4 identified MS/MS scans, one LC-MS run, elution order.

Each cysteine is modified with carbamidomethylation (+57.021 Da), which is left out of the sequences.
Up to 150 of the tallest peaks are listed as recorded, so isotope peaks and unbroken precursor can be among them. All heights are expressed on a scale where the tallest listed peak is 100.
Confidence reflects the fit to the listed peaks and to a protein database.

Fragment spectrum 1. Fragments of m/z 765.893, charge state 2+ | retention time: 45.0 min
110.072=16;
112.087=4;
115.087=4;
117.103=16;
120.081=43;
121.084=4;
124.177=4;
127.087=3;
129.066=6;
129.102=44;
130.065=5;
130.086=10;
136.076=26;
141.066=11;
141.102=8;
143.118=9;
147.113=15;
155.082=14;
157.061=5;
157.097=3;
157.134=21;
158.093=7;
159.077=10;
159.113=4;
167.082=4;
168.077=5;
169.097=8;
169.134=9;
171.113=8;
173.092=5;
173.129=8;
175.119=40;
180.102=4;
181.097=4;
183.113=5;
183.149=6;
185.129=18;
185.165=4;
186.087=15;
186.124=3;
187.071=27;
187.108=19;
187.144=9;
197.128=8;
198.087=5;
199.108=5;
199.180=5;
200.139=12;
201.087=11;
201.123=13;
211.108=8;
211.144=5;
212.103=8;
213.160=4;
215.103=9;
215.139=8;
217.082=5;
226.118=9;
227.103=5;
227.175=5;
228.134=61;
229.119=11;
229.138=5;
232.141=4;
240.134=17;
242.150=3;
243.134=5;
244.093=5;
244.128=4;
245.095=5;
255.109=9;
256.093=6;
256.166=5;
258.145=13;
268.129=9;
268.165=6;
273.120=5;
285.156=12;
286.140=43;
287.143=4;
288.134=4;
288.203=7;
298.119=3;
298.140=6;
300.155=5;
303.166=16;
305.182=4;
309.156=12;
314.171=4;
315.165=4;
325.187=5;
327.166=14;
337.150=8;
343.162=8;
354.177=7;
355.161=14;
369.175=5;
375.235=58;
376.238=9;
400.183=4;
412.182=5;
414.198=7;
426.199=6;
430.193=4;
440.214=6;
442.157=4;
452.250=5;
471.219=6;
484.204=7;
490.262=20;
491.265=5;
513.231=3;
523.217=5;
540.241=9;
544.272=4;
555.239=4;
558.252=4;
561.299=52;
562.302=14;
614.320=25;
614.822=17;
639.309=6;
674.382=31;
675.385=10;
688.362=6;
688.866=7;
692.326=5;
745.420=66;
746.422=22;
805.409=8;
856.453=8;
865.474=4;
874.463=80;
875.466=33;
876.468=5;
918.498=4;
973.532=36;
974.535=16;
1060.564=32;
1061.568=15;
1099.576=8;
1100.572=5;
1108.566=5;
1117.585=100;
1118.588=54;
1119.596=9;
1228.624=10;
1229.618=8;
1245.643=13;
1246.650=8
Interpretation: ADVQGSVEAIADSLR (prob. 99%)
Elemental formula: C63H107N19O25
Theoretical neutral mass: 1529.7686 Da
Protein: Translation initiation factor IF-2 (infB, B6ENE2)
Observed mass: 1529.771 Da
Matched peaks:
| m/z | ion |
|---|---|
| 175.12 | y1 |
| 288.20 | y2 |
| 375.24 | y3 |
| 490.26 | y4 |
| 561.30 | y5 |
| 674.38 | y6 |
| 745.42 | y7 |
| 874.46 | y8 |
| 973.53 | y9 |
| 1060.56 | y10 |
| 1117.59 | y11 |
| 1245.64 | y12 |
| 187.07 | b2 |
| 286.14 | b3 |
| 414.20 | b4 |
| 471.22 | b5 |
| 558.25 | b6 |
| 158.09 | y1-17 |
| 544.27 | y5-17 |
| 856.45 | y8-18 |
| 1099.58 | y11-18 |
| 1228.62 | y12-17 |
| 614.32 | y12-18^2 |
| 268.13 | b3-18 |
| 540.24 | b6-18 |
| 639.31 | b7-18 |
| 159.08 | a2 |
| 258.15 | a3 |
| 157.13 | internal AI-28 |
| 159.11 | internal SV-28 |
| 169.10 | internal SV-18 |
| 173.09 | internal EA-28 |
| 173.13 | internal SL-28 |
| 183.11 | internal SL-18 |
| 185.13 | internal AI |
| 186.09 | internal QG |
| 187.11 | internal SV |
| 200.14 | internal VQ-28 |
| 201.09 | internal EA |
| 201.12 | internal SL |
| 211.11 | internal VE-18 |
| 215.10 | internal DV |
| 226.12 | internal GSV-18 |
| 228.13 | internal VQ |
| 229.12 | internal VE |
| 244.13 | internal GSV |
| 255.11 | internal QGS-18 |
| 256.17 | internal AIA |
| 273.12 | internal QGS |
| 285.16 | internal VQG |
| 300.16 | internal VEA |
| 314.17 | internal EAI |
| 343.16 | internal DVQ |
| 400.18 | internal DVQG |
| 112.09 | R-17 immonium |
| 229.14 | internal VQ 13C |
| 287.14 | b3 13C |
| 376.24 | y3 13C |
| 491.27 | y4 13C |
| 562.30 | y5 13C |
| 614.82 | y12-18^2 13C |
| 675.39 | y6 13C |
| 746.42 | y7 13C |
| 875.47 | y8 13C |
| 876.47 | y8 13C2 |
| 974.54 | y9 13C |
| 1061.57 | y10 13C |
| 1100.57 | y11-18 13C |
| 1118.59 | y11 13C |
| 1119.60 | y11 13C2 |
| 1229.62 | y12-17 13C |
| 1246.65 | y12 13C |

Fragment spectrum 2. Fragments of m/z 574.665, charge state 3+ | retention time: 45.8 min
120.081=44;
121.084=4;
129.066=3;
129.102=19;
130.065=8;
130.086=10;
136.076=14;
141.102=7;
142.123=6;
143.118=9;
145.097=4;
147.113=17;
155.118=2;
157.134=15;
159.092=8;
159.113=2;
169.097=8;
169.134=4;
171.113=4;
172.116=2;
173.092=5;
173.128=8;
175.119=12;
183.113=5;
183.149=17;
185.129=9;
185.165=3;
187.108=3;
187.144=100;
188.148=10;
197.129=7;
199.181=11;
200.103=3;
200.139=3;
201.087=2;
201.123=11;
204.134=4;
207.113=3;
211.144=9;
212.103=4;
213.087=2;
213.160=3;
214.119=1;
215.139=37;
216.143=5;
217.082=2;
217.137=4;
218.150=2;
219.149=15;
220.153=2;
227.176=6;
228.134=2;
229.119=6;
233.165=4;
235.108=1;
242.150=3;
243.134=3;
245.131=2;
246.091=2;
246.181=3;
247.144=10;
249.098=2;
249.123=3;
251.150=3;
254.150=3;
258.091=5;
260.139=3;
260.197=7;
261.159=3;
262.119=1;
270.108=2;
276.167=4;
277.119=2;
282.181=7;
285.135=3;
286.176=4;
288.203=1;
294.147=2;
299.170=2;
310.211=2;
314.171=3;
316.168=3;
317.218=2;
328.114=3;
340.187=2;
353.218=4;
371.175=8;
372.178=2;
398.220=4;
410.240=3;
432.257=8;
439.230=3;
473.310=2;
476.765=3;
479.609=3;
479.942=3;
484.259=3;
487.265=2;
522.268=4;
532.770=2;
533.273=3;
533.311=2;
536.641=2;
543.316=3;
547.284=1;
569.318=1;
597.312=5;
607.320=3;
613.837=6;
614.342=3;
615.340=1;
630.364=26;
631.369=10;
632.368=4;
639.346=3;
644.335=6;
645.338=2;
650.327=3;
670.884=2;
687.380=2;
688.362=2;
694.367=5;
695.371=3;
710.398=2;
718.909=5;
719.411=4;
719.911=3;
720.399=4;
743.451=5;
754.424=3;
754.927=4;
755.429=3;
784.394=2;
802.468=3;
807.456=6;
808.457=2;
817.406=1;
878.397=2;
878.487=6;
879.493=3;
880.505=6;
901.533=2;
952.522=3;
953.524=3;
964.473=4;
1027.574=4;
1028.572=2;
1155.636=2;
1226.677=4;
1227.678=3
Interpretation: TIAPIAQFHIPCLIK (prob. 99%)
Elemental formula: C81H132N20O19S
Theoretical neutral mass: 1720.9698 Da
Protein: Bifunctional aspartokinase/homoserine dehydrogenase (thrA, B6EKY8)
Observed mass: 1720.973 Da
Matched peaks:
| m/z | ion |
|---|---|
| 147.11 | y1 |
| 260.20 | y2 |
| 187.14 | y3^2 |
| 533.31 | y4 |
| 630.36 | y5 |
| 743.45 | y6 |
| 880.51 | y7 |
| 1027.57 | y8 |
| 1155.64 | y9 |
| 1226.68 | y10 |
| 613.84 | y10^2 |
| 718.91 | y12^2 |
| 479.61 | y12^3 |
| 754.42 | y13^2 |
| 215.14 | b2 |
| 286.18 | b3 |
| 129.10 | y1-18 |
| 130.09 | y1-17 |
| 710.40 | y12-17^2 |
| 197.13 | b2-18 |
| 282.18 | internal IAP |
| 353.22 | internal APIA |
| 371.18 | internal IPC |
| 398.22 | internal FHI |
| 410.24 | internal PIAQ |
| 484.26 | internal IPCL |
| 694.37 | internal PIAQFH |
| 120.08 | F immonium |
| 121.08 | F immonium 13C |
| 216.14 | b2 13C |
| 372.18 | internal IPC 13C |
| 479.94 | y12^3 13C |
| 614.34 | y10^2 13C |
| 631.37 | y5 13C |
| 632.37 | y5 13C2 |
| 695.37 | internal PIAQFH 13C |
| 719.41 | y12^2 13C |
| 719.91 | y12^2 13C2 |
| 754.93 | y13^2 13C |
| 755.43 | y13^2 13C2 |
| 1028.57 | y8 13C |
| 1227.68 | y10 13C |

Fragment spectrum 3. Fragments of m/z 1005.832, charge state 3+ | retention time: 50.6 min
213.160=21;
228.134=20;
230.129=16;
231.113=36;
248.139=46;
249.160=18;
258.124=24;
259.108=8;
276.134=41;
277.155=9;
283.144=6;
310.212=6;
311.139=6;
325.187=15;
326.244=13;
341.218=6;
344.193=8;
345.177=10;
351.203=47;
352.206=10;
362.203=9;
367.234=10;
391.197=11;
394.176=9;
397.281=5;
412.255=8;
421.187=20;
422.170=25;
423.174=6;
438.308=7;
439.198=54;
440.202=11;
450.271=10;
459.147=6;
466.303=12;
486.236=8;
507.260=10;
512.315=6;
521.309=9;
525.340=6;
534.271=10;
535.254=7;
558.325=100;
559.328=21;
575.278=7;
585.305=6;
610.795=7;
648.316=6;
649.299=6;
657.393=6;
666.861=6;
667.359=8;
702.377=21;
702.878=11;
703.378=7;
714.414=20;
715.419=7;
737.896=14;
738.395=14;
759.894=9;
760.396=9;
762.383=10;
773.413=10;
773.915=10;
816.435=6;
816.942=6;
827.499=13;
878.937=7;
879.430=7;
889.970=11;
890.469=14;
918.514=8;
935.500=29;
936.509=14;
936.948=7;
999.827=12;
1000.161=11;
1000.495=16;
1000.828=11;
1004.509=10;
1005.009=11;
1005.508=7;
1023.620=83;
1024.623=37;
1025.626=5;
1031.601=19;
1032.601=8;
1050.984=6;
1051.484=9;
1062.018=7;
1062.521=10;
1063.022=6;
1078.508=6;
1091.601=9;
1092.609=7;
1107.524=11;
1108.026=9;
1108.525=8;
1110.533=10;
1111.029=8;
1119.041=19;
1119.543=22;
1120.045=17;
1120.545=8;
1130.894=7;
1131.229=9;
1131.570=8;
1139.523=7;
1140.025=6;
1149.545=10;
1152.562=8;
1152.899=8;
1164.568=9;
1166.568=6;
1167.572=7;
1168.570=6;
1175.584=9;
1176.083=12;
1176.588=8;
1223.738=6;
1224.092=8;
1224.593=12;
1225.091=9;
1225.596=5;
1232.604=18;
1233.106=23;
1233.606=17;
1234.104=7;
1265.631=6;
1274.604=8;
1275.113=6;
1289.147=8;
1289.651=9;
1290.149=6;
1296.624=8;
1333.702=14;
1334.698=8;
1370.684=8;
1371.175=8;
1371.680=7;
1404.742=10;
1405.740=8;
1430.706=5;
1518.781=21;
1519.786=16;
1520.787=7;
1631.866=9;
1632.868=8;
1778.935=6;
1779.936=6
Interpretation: QFYINLNDNDFLNANQRPPGYAVFGK (prob. 99%)
Elemental formula: C138H199N37O40
Theoretical neutral mass: 3014.4675 Da
Protein: Peptidyl-prolyl cis-trans isomerase (rotA, B6EIB9)
Observed mass: 3014.474 Da
Matched peaks:
| m/z | ion |
|---|---|
| 351.20 | y3 |
| 450.27 | y4 |
| 521.31 | y5 |
| 935.50 | y9 |
| 1091.60 | y10 |
| 1333.70 | y12 |
| 667.36 | y12^2 |
| 1404.74 | y13 |
| 1518.78 | y14 |
| 759.89 | y14^2 |
| 1631.87 | y15 |
| 816.44 | y15^2 |
| 1778.94 | y16 |
| 889.97 | y16^2 |
| 1062.02 | y19^2 |
| 1119.04 | y20^2 |
| 1175.58 | y21^2 |
| 1232.60 | y22^2 |
| 1289.15 | y23^2 |
| 1370.68 | y24^2 |
| 276.13 | b2 |
| 439.20 | b3 |
| 1166.57 | b20^2 |
| 1110.53 | y20-17^2 |
| 1224.09 | y22-17^2 |
| 258.12 | b2-18 |
| 259.11 | b2-17 |
| 421.19 | b3-18 |
| 422.17 | b3-17 |
| 534.27 | b4-18 |
| 535.25 | b4-17 |
| 648.32 | b5-18 |
| 649.30 | b5-17 |
| 762.38 | b6-17 |
| 1274.60 | b22-18^2 |
| 248.14 | a2 |
| 999.83 | prec-18^3 |
| 228.13 | internal IN |
| 249.16 | internal YI-28 |
| 277.16 | internal YI |
| 283.14 | internal FY-28 |
| 311.14 | internal FY |
| 341.22 | internal INL |
| 391.20 | internal YIN |
| 459.15 | internal NDND |
| 486.24 | internal PPGYA |
| 585.31 | internal PPGYAV |
| 352.21 | y3 13C |
| 423.17 | b3-17 13C |
| 440.20 | b3 13C |
| 760.40 | y14^2 13C |
| 816.94 | y15^2 13C |
| 890.47 | y16^2 13C |
| 936.51 | y9 13C |
| 1000.16 | prec-18^3 13C |
| 1000.50 | prec-18^3 13C2 |
| 1000.83 | prec-18^3 13C3 |
| 1062.52 | y19^2 13C |
| 1063.02 | y19^2 13C2 |
| 1092.61 | y10 13C |
| 1111.03 | y20-17^2 13C |
| 1119.54 | y20^2 13C |
| 1120.05 | y20^2 13C2 |
| 1120.55 | y20^2 13C3 |
| 1176.08 | y21^2 13C |
| 1176.59 | y21^2 13C2 |
| 1224.59 | y22-17^2 13C |
| 1225.09 | y22-17^2 13C2 |
| 1225.60 | y22-17^2 13C3 |
| 1233.11 | y22^2 13C |
| 1233.61 | y22^2 13C2 |
| 1234.10 | y22^2 13C3 |
| 1275.11 | b22-18^2 13C |
| 1289.65 | y23^2 13C |
| 1290.15 | y23^2 13C2 |
| 1334.70 | y12 13C |
| 1371.18 | y24^2 13C |
| 1371.68 | y24^2 13C2 |
| 1405.74 | y13 13C |
| 1519.79 | y14 13C |
| 1520.79 | y14 13C2 |
| 1632.87 | y15 13C |
| 1779.94 | y16 13C |
Another precursor seems to contribute: VIIAGAGGAAHLPGM(+15.99)AAAFTSIPVLGVPVQSK/3 at m/z 1006.23, with b2 213.16, b3 326.24, y3 362.20, b4 397.28, b6 525.34, y5 558.33, y6 657.39, y7 714.41, y8 827.50, b11 918.51, y10 1023.62, b12 1031.60, y12 1223.74

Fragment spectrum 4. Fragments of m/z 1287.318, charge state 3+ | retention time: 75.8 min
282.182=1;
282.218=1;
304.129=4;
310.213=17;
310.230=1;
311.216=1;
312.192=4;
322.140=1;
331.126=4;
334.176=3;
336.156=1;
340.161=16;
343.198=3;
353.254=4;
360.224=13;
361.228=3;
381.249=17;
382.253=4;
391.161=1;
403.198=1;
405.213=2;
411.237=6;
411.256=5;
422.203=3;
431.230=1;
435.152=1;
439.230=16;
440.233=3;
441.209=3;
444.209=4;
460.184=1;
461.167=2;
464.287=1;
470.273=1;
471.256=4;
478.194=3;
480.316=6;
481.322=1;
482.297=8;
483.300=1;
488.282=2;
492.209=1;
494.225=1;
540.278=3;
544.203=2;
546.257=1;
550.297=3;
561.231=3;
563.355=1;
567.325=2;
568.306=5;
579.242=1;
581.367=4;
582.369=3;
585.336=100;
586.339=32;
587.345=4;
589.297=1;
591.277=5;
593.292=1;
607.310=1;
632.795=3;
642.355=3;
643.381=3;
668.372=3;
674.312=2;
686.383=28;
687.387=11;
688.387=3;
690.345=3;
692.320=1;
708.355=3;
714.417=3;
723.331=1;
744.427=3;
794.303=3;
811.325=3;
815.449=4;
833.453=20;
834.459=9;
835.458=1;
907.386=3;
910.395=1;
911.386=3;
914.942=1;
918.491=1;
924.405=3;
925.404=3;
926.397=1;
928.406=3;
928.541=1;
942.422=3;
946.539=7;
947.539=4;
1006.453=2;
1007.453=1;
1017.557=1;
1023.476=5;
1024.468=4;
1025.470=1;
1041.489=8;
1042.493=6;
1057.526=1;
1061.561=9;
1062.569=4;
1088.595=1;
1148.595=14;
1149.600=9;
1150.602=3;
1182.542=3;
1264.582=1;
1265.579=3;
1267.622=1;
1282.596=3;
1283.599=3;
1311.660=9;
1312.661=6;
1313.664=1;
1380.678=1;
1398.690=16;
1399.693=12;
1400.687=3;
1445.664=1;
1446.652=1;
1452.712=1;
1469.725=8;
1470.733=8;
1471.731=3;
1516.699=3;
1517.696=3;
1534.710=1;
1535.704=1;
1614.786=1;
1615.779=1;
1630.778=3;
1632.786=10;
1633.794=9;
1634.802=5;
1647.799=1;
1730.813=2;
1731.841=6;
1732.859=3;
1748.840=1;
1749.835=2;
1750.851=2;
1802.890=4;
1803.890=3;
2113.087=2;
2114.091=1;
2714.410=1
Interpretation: ISNEFTSYVGTTYAITPIVAVYASYSDIFTPQNVK (prob. 99%)
Elemental formula: C179H267N39O56
Theoretical neutral mass: 3858.9244 Da
Protein: TonB-dependent iron-siderophore receptor (VSAL_I0137, B6EP95)
Observed mass: 3858.932 Da
Matched peaks:
| m/z | ion |
|---|---|
| 360.22 | y3 |
| 488.28 | y4 |
| 585.34 | y5 |
| 686.38 | y6 |
| 833.45 | y7 |
| 946.54 | y8 |
| 1061.56 | y9 |
| 1148.60 | y10 |
| 1311.66 | y11 |
| 1398.69 | y12 |
| 1469.73 | y13 |
| 1632.79 | y14 |
| 1802.89 | y16 |
| 444.21 | b4 |
| 591.28 | b5 |
| 692.32 | b6 |
| 942.42 | b8 |
| 1041.49 | b9 |
| 1534.71 | b14 |
| 1647.80 | b15 |
| 1748.84 | b16 |
| 343.20 | y3-17 |
| 470.27 | y4-18 |
| 471.26 | y4-17 |
| 568.31 | y5-17 |
| 668.37 | y6-18 |
| 1380.68 | y12-18 |
| 1452.71 | y13-17 |
| 1614.79 | y14-18 |
| 674.31 | b6-18 |
| 924.41 | b8-18 |
| 1023.48 | b9-18 |
| 1182.54 | b11-17 |
| 1282.60 | b12-18 |
| 1445.66 | b13-18 |
| 1516.70 | b14-18 |
| 1630.78 | b15-17 |
| 1730.81 | b16-18 |
| 304.13 | internal YAS-18 |
| 310.21 | internal PIV |
| 312.19 | internal ITP |
| 322.14 | internal YAS |
| 331.13 | internal SNE |
| 334.18 | internal AVY |
| 336.16 | internal FTS |
| 340.16 | internal PQN |
| 381.25 | internal PIVA |
| 391.16 | internal NEF |
| 405.21 | internal AVYA |
| 439.23 | internal PQNV |
| 441.21 | internal TPQN |
| 478.19 | internal SNEF |
| 480.32 | internal PIVAV |
| 492.21 | internal NEFT |
| 643.38 | internal PIVAVY |
| 311.22 | internal PIV 13C |
| 361.23 | y3 13C |
| 382.25 | internal PIVA 13C |
| 440.23 | internal PQNV 13C |
| 481.32 | internal PIVAV 13C |
| 586.34 | y5 13C |
| 587.35 | y5 13C2 |
| 687.39 | y6 13C |
| 688.39 | y6 13C2 |
| 834.46 | y7 13C |
| 835.46 | y7 13C2 |
| 925.40 | b8-18 13C |
| 947.54 | y8 13C |
| 1042.49 | b9 13C |
| 1062.57 | y9 13C |
| 1149.60 | y10 13C |
| 1150.60 | y10 13C2 |
| 1283.60 | b12-18 13C |
| 1312.66 | y11 13C |
| 1313.66 | y11 13C2 |
| 1399.69 | y12 13C |
| 1400.69 | y12 13C2 |
| 1470.73 | y13 13C |
| 1471.73 | y13 13C2 |
| 1517.70 | b14-18 13C |
| 1535.70 | b14 13C |
| 1615.78 | y14-18 13C |
| 1633.79 | y14 13C |
| 1634.80 | y14 13C2 |
| 1749.84 | b16 13C |
| 1750.85 | b16 13C2 |
| 1803.89 | y16 13C |

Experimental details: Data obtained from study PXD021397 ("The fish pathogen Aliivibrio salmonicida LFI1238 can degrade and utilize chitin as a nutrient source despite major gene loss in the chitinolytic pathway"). Species: Aliivibrio salmonicida LFI1238. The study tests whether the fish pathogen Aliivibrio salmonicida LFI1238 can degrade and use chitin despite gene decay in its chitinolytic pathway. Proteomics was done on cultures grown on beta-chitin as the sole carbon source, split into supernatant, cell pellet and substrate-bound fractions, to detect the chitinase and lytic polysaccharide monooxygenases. Sample details: strain: LFI1238; medium: minimal medium with 1% beta-chitin as sole carbon source; time: mid-exponential phase. The peptides result from digestion with trypsin. Instrument: Q Exactive, HCD.